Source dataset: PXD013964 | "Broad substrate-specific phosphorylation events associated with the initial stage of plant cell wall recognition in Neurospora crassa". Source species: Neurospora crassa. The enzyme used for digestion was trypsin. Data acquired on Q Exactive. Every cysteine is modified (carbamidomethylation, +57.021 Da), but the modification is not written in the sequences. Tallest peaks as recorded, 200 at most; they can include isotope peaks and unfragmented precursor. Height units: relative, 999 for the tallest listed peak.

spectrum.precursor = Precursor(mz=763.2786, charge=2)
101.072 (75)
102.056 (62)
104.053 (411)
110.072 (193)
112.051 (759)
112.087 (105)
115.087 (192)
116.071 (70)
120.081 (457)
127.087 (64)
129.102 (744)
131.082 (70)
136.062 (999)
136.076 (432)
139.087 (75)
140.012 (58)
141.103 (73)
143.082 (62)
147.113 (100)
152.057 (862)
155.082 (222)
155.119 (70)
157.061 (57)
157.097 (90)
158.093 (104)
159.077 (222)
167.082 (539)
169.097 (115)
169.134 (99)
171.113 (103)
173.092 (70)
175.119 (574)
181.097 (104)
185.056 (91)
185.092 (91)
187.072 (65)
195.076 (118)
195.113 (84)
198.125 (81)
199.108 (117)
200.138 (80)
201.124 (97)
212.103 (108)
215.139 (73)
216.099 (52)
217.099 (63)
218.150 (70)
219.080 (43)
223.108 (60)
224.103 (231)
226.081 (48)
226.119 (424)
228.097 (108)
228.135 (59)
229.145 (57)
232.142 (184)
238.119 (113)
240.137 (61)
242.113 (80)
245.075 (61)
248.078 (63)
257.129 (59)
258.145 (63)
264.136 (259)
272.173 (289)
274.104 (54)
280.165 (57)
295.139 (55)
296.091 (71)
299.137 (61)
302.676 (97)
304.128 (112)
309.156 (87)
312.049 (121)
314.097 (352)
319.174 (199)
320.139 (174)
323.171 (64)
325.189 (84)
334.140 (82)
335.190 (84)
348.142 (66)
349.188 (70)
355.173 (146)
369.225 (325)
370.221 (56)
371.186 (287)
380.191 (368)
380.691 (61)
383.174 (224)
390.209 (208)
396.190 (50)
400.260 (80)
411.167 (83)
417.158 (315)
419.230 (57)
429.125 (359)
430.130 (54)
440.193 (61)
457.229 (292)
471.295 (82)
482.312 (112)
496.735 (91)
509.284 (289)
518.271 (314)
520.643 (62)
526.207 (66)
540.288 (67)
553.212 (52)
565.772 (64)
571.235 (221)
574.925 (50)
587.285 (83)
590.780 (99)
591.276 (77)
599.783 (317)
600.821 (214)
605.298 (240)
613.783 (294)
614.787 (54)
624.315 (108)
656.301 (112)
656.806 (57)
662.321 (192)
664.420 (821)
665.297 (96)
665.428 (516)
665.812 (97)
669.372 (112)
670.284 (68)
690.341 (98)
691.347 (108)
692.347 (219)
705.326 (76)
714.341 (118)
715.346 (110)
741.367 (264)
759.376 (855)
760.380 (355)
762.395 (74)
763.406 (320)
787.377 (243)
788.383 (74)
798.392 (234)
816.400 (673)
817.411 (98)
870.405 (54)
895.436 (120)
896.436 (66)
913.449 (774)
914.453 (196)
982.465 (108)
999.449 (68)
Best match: MS[Phospho]FS[Phospho]PGPGSGAASGR [99%]
PTMs: phosphorylation on S2 and phosphorylation on S4
Error: -2.8 ppm
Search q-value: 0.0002
Order not fixed by the main ion series: M1-S4, G10-A11
Ions assigned:
imm M 104.053
imm R-NH3 112.087
imm F 120.081
y1-NH3 158.093
y1 175.119
internal GPG 212.103
internal SGA 216.099
internal PGS-H2O 224.103
y2 232.142
internal PGS 242.113
internal GPGS 299.137
internal PGPG 309.156
y3 319.174
b3-H3PO4 348.142
y9-H2O^2+ 371.186
y9^2+ 380.191
y9^2+ M+1 380.691
y4 390.209
internal PGPGS 396.190
y11^2+ 457.229
y6 518.271
y7-H2O 587.285
y7 605.298
y8 662.321
y9-H2O 741.367
y9 759.376
y9 M+1 760.380
y10-H2O 798.392
y10 816.400
y11-H2O 895.436
y11-H2O M+1 896.436
y11 913.449
y11 M+1 914.453
y12-H3PO4 982.465